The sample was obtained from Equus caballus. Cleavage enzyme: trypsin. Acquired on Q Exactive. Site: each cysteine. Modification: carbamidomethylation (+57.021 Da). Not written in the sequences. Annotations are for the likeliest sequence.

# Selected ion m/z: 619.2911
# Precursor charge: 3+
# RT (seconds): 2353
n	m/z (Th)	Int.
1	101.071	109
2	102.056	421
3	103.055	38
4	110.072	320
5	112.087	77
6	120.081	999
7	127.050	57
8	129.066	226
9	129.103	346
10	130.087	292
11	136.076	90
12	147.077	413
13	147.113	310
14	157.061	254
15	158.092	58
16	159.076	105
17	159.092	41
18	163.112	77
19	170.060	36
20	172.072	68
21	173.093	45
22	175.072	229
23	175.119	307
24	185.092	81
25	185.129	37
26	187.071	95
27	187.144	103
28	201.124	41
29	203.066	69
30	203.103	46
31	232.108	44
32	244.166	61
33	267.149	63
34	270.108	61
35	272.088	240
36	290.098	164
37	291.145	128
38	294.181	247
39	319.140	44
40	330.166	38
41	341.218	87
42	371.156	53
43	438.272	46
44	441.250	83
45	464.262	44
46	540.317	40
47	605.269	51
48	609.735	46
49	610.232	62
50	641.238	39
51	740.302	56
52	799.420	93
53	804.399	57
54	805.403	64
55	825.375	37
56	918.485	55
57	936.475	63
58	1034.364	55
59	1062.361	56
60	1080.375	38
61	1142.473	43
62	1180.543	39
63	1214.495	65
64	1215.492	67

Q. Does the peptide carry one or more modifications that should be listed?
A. Nope.

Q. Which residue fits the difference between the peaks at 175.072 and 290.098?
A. The gap equals 115.026 and corresponds to aspartate (D), which has a residue mass of 115.027.

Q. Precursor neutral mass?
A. From (m/z − 1.00728) × 3 we get 1854.851 Da.

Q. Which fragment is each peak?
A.
- 101.071: internal GA-CO
- 102.056: imm(E)
- 110.072: imm(H)
- 120.081: imm(F)
- 129.066: internal GA
- 129.103: y1-H2O
- 130.087: y1-NH3
- 147.077: a2
- 147.113: y1
- 157.061: b2-H2O
- 159.076: internal DA-CO
- 173.093: internal AT
- 175.072: b2
- 185.092: internal TT-H2O
- 187.071: internal DA
- 203.066: internal SD
- 203.103: internal TT
- 272.088: b3-H2O
- 290.098: b3
- 294.181: y2
- 330.166: internal TLD
- 441.250: y3
- 540.317: y4
- 799.420: y7
- 936.475: y8
- 1180.543: y10

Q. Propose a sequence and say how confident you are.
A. SSDATTLDEHGAMVFFK
Match probability: 99%

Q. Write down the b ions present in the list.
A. b2 and b3.

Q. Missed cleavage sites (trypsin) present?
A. Missed sites: 0.

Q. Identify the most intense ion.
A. m/z 120.081 is identified as imm(F), representing the immonium ion of phenylalanine.

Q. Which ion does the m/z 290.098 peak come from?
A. The identity of the m/z 290.098 peak is b3: the first 3 residues (SSD), charge 1+.